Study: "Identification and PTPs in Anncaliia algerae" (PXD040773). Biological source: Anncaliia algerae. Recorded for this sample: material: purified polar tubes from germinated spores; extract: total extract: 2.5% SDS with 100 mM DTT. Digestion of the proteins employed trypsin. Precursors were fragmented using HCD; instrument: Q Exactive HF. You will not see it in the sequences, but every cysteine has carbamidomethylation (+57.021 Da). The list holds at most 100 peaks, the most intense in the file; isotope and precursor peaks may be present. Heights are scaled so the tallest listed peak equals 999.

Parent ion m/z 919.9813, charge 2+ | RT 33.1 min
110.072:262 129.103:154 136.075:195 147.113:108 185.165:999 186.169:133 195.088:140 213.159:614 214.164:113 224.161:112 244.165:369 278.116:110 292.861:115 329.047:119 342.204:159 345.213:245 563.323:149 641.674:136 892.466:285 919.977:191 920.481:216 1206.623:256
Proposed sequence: LVEAGYNTVESLAFTPK 0.99
Cleavages seen: 8 of 16 | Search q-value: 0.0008 | Source protein: DNA repair protein RAD51 homolog (H312_03150, A0A059EWQ1) | Position in protein: 35-51 | Species: Anncaliia algerae
Peak assignments: 129.103 y1-H2O, 136.075 immonium Y, 147.113 y1, 185.165 a2, 186.169 a2 13C, 213.159 b2, 214.164 b2 13C, 244.165 y2, 278.116 internal YN, 342.204 b3, 345.213 y3, 563.323 y5, 892.466 y8, 919.977 p++, 920.481 p++ 13C, 1206.623 y11